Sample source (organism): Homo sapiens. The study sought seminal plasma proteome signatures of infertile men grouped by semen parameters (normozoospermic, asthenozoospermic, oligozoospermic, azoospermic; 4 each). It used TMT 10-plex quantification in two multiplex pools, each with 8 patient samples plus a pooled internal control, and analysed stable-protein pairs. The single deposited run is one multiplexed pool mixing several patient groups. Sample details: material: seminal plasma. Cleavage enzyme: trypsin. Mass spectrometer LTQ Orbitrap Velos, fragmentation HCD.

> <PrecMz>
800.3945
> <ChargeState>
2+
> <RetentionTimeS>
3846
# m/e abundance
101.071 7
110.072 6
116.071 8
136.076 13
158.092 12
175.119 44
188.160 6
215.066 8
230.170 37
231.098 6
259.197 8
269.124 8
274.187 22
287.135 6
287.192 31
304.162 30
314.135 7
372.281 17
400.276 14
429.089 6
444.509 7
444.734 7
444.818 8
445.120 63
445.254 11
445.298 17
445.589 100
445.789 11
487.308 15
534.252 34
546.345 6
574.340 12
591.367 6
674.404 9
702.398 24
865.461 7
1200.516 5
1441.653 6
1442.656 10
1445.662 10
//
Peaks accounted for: y1 175.12; whole tag 230.17; y4 534.25; b1 287.19; y2 304.16; b5 702.40; a2 372.28; b3 487.31; b2 400.28; imm(Y) 136.08; b4 574.34; y1-17 158.09; a5 674.40; a1 259.20; b6 865.46; imm(Q) 101.07; y2-17 287.14; a4 546.35; int TE 231.10; y10 1200.52
Best match: (tmt)-GISSQYSNTEER
How sure: 99%
Modified residues: a TMT 6/10/11-plex tag on the N-terminus
Chemical formula: C63[13C]4H107N18[15N]O26
Calculated monoisotopic mass: 1598.7739 Da
Error: +0.3 ppm
Intensity explained: 51%
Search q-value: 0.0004
Source protein: Semenogelin-1 (SEMG1, P04279)
Protein positions: 154-165
Taxon: Homo sapiens
Order not shown by the fragments: S7-N8, T9-E10